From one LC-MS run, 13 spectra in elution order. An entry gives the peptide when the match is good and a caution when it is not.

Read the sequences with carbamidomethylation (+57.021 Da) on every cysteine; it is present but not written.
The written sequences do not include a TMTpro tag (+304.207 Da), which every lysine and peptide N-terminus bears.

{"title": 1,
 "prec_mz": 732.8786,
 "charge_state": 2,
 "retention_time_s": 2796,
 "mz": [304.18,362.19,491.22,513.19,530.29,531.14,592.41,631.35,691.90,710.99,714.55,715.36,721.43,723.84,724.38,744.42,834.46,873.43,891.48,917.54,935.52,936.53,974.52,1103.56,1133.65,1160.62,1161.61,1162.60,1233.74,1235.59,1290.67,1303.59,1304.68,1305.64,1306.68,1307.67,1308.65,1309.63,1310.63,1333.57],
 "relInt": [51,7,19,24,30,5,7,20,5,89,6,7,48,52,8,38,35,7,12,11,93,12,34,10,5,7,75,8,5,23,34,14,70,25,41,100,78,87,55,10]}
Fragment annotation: y2 at 304.18 | y4 at 530.29 | y5 at 631.35 | y6 at 744.42 | y7 at 873.43 | y8 at 974.52 | y9 at 1103.56 | b1 at 362.19 | b2 at 491.22 | b3 at 592.41 | b4 at 721.43 | b5 at 834.46 | b6 at 935.52 | b8 at 1161.61 | b9 at 1290.67 | y4-NH3 at 513.19 | b6-H2O at 917.54 | a8 at 1133.65 | p-H2O++ at 723.84 | y4 M+1 at 531.14 | b6 M+1 at 936.53 | b8 M+1 at 1162.60
Proposed peptide: GETELTPEER (0.99)
Precursor mass error: -0.1 ppm; Protein: DNA-directed RNA polymerase subunit beta (rpoB, A0A291QE99)

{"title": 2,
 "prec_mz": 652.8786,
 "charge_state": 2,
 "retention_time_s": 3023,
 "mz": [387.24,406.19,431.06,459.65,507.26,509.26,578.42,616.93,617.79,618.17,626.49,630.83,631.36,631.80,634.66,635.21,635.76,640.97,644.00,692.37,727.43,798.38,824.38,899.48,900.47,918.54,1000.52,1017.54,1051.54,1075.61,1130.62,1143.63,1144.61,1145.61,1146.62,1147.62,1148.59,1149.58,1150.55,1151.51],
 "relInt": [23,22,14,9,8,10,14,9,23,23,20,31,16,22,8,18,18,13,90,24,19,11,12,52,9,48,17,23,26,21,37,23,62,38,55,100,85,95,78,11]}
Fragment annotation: y3 at 387.24 | y7 at 727.43 | y8 at 798.38 | y9 at 899.48 | b1 at 406.19 | b2 at 507.26 | b3 at 578.42 | b4 at 635.21 | b5 at 692.37 | b7 at 918.54 | b8 at 1017.54 | b9 at 1130.62 | p-H2O++ at 644.00
Proposed peptide: TTAGGPEVLR (0.99)
Precursor mass error: +0.5 ppm; Protein: Bifunctional protein: zinc-containing alcohol dehydrogenase, quinone oxidoreductase (NADPH:quinone reductase), Similar to arginate lyase (KY5_7318, A0A291QLE4)

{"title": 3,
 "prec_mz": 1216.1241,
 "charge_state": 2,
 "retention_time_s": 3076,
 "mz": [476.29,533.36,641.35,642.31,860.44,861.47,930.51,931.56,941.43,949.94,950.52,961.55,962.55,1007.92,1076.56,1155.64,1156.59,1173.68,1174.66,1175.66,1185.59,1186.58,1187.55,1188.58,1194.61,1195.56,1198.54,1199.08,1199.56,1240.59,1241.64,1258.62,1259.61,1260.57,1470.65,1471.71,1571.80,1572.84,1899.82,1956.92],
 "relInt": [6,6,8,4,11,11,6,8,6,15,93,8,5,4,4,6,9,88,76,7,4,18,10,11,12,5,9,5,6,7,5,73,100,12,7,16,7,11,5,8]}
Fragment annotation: y4 at 476.29 | y8 at 860.44 | y11 at 1187.55 | y12 at 1258.62 | y14 at 1470.65 | y18++ at 949.94 | b2 at 533.36 | b6 at 961.55 | b8 at 1173.68 | b12 at 1571.80 | y12-H2O at 1240.59 | b8-H2O at 1155.64 | b8-NH3 at 1156.59 | b6 M+1 at 962.55 | b8 M+1 at 1174.66
Proposed peptide: LDSQGRPDAPTESAPETSLR (0.90)
Precursor mass error: +1.0 ppm; Protein: TIR domain-containing protein (KY5_1256, A0A291Q477)

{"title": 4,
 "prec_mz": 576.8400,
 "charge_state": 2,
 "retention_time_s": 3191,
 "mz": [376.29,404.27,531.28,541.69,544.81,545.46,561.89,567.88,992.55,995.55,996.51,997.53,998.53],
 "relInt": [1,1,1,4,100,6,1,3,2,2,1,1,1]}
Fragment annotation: b1 at 404.27 | a1 at 376.29 | p-H2O++ at 567.88
Proposed peptide: VM(ox)QVLSR (0.60)

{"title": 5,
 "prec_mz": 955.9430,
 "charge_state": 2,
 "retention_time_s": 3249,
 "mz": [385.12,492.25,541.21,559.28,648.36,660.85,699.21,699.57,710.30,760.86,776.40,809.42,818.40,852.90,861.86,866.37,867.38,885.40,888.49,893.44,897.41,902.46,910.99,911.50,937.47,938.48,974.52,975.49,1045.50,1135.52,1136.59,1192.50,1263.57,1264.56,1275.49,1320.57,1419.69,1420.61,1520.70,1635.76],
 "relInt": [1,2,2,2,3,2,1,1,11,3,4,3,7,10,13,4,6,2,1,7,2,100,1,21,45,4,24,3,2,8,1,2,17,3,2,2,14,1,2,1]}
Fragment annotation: y5 at 492.25 | y7 at 648.36 | y9 at 776.40 | y11 at 974.52 | y12 at 1045.50 | b5 at 866.37 | b6 at 937.47 | b8 at 1135.52 | b9 at 1192.50 | b10 at 1263.57 | b11 at 1320.57 | b12 at 1419.69 | b13 at 1520.70 | b14 at 1635.76 | b6 M+1 at 938.48 | y11 M+1 at 975.49 | b8 M+1 at 1136.59 | b10 M+1 at 1264.56 | b12 M+1 at 1420.61
Proposed peptide: DSEDDAPTGAGVTDSVA (0.99)
Precursor mass error: +0.1 ppm; Protein: Integral membrane protein (KY5_7832, A0A291QLY3)

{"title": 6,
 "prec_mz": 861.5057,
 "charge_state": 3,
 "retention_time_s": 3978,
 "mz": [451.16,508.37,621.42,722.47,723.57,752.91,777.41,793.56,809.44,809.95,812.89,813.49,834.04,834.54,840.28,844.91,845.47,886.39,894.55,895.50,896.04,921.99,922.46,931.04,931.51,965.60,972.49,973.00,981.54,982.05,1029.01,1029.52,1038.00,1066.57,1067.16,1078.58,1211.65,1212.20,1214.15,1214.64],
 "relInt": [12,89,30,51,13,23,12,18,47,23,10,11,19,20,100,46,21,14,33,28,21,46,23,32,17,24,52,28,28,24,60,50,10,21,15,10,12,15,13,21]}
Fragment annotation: y2 at 508.37 | y3 at 621.42 | y4 at 722.47 | y5 at 793.56 | y6 at 894.55 | y7 at 965.60 | y8 at 1078.58 | b8++ at 752.91 | b9++ at 809.44 | b10++ at 844.91 | b12++ at 931.04 | b13++ at 981.54 | b14++ at 1038.00 | b15++ at 1066.57 | b12-H2O++ at 921.99 | b13-H2O++ at 972.49 | y4 M+1 at 723.57
Proposed peptide: STKPM(ox)ATYLATATIGK (0.99)
Precursor mass error: -0.7 ppm; Protein: Aminopeptidase N (KY5_5634, A0A291QGC1)

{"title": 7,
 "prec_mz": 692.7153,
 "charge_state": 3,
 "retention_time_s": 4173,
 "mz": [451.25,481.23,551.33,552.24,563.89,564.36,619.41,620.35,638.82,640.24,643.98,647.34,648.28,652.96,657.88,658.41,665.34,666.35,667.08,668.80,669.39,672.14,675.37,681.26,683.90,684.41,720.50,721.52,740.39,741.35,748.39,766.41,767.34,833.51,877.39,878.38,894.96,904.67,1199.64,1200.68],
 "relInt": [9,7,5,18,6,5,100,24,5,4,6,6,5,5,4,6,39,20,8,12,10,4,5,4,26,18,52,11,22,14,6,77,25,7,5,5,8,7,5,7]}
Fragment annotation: y8 at 740.39 | y9 at 877.39 | b8 at 1199.64 | b9++ at 668.80 | b11++ at 766.41 | b14++ at 894.96 | y8 M+1 at 741.35
Proposed peptide: AWQTPIVVHPPAADGGR (0.90)
Precursor mass error: +0.2 ppm; Protein: Uncharacterized protein (KY5_7420c, A0A291QLJ9)

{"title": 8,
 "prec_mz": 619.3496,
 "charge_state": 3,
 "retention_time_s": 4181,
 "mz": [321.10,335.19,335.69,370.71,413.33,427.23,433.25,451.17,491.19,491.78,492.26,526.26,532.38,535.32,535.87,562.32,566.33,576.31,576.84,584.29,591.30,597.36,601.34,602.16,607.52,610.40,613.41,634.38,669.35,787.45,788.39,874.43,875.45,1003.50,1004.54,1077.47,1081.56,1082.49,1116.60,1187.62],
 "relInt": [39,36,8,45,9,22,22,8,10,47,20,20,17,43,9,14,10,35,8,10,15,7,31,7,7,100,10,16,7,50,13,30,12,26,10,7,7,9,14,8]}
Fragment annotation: y7 at 787.45 | y8 at 874.43 | y9 at 1003.50 | y10 at 1116.60 | y11 at 1187.62 | b1 at 433.25 | b2 at 532.38 | b3 at 669.35 | b3++ at 335.19 | b4++ at 370.71 | b5++ at 427.23 | b6++ at 491.78 | b7++ at 535.32 | b8++ at 584.29 | b7-H2O++ at 526.26 | p-H2O+++ at 613.41 | y7 M+1 at 788.39 | y8 M+1 at 875.45 | y9 M+1 at 1004.54
Proposed peptide: QVHALESPSFALPR (0.99)
Precursor mass error: -0.4 ppm; Protein: Aminoglycoside phosphotransferase domain-containing protein (KY5_6316c, A0A291QIM6)

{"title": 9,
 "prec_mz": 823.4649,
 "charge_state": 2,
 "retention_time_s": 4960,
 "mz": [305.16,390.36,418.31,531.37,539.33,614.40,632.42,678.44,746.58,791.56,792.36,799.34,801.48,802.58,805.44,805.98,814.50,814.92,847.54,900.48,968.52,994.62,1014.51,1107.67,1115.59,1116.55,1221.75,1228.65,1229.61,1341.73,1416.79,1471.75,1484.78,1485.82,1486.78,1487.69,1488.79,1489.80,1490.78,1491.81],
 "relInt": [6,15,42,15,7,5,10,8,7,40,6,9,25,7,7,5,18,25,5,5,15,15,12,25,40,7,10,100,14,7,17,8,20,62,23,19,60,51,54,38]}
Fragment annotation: y4 at 539.33 | y6 at 799.34 | y7 at 900.48 | y8 at 1014.51 | y9 at 1115.59 | y10 at 1228.65 | b1 at 418.31 | b2 at 531.37 | b3 at 632.42 | b4 at 746.58 | b5 at 847.54 | b6 at 994.62 | b7 at 1107.67 | b8 at 1221.75 | b10 at 1471.75 | b3-H2O at 614.40 | a1 at 390.36 | p-H2O++ at 814.50 | y9 M+1 at 1116.55 | y10 M+1 at 1229.61
Proposed peptide: ILTNTFINSYR (0.99)
Precursor mass error: -0.5 ppm

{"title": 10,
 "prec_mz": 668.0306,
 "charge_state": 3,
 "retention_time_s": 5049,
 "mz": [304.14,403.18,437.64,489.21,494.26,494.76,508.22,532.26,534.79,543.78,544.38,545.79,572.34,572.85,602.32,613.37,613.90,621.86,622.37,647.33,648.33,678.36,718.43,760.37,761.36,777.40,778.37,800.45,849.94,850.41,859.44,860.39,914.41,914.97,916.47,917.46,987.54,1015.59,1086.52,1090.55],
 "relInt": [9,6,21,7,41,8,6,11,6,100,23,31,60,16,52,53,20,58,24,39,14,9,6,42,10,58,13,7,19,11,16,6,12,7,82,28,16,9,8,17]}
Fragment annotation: y2 at 304.14 | y3 at 403.18 | y4 at 532.26 | y5 at 647.33 | y6 at 760.37 | y7 at 859.44 | y8 at 916.47 | y9 at 1015.59 | y9++ at 508.22 | y11++ at 613.37 | b6 at 777.40 | b8 at 987.54 | b8++ at 494.26 | b9 at 1086.52 | b9++ at 543.78 | b10++ at 572.34 | b11++ at 621.86 | b14++ at 800.45 | b15++ at 849.94 | b16++ at 914.41 | b9-H2O++ at 534.79 | b12++ or y12++ at 678.36 | y6 M+1 at 761.36 | b6 M+1 at 778.37 | y7 M+1 at 860.39 | y8 M+1 at 917.46
Proposed peptide: AGTGGEPLVGVIDEVER (0.99)
Precursor mass error: -0.2 ppm; Protein: Polymerase nucleotidyl transferase domain-containing protein (KY5_1927c, A0A291Q626)

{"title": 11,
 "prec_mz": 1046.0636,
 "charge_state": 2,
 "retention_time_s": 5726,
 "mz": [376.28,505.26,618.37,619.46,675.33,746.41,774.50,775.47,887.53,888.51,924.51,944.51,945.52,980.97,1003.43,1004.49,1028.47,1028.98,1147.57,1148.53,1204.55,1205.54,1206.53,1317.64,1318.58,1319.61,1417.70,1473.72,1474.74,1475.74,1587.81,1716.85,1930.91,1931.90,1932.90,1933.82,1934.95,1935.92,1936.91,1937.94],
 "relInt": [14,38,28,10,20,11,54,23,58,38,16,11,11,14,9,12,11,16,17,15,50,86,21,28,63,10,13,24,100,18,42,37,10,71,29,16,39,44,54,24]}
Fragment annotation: y8 at 1003.43 | y10 at 1147.57 | y11 at 1204.55 | y12 at 1317.64 | y14 at 1473.72 | b1 at 376.28 | b2 at 505.26 | b3 at 618.37 | b4 at 675.33 | b5 at 774.50 | b6 at 887.53 | b7 at 944.51 | a5 at 746.41 | b3 M+1 at 619.46 | b5 M+1 at 775.47 | b6 M+1 at 888.51 | y10 M+1 at 1148.53
Proposed peptide: AEIGVIGGSGFYSFLNR (0.99)
Precursor mass error: +0.2 ppm; Protein: Purine nucleoside phosphorylase (KY5_3389, A0A291QA84)

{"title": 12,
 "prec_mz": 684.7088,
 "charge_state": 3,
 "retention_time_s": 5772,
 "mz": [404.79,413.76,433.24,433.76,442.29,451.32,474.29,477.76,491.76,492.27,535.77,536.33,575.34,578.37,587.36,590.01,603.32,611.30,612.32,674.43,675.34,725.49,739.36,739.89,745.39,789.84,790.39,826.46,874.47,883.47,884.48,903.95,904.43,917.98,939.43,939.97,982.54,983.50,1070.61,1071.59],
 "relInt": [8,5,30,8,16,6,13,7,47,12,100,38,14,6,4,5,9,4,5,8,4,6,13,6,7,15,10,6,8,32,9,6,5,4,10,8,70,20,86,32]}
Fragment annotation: y4 at 474.29 | y5 at 575.34 | y6 at 674.43 | y7 at 745.39 | y8 at 874.47 | y10 at 1070.61 | y10++ at 535.77 | b2 at 578.37 | b3 at 725.49 | b4 at 826.46 | b5 at 883.47 | b5++ at 442.29 | b6 at 982.54 | b6++ at 491.76 | b8++ at 590.01 | b11++ at 739.36 | b12++ at 789.84 | b14++ at 903.95 | b15++ at 939.43 | y6 M+1 at 675.34 | b5 M+1 at 884.48 | b6 M+1 at 983.50 | y10 M+1 at 1071.59
Proposed peptide: CLFTGVPVEAVTDLAR (0.99)
Precursor mass error: -0.0 ppm; Protein: Sugar phosphate isomerase/epimerase (KY5_6936, A0A291QKF3)

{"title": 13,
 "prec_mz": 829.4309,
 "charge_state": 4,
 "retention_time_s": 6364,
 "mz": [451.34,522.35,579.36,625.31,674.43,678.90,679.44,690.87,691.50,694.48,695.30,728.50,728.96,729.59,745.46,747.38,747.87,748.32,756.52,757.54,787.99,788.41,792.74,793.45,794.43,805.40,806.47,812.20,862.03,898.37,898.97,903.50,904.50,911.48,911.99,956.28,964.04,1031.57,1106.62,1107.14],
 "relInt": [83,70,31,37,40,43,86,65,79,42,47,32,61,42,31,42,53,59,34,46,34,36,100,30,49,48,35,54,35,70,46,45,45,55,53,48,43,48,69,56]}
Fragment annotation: y1 at 451.34 | y2 at 522.35 | y3 at 579.36 | y4 at 694.48 | y14++ or b15++ at 911.48
Proposed peptide: GEQAYAQGTGLIDIVDAWDAIEDGAK (0.90)
Precursor mass error: -0.6 ppm; Protein: Outer membrane stress sensor protease DegS (KY5_2774, A0A291Q840)

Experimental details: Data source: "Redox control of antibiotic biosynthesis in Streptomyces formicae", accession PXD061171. Organism of origin: Streptomyces formicae. Experimental condition: material: whole-cell biomass; medium: SFM agar; time: 5 days growth. Proteins were proteolysed with trypsin. Measured on Orbitrap Eclipse (CID). Low-resolution MS/MS; allow 0.5 m/z on fragment masses.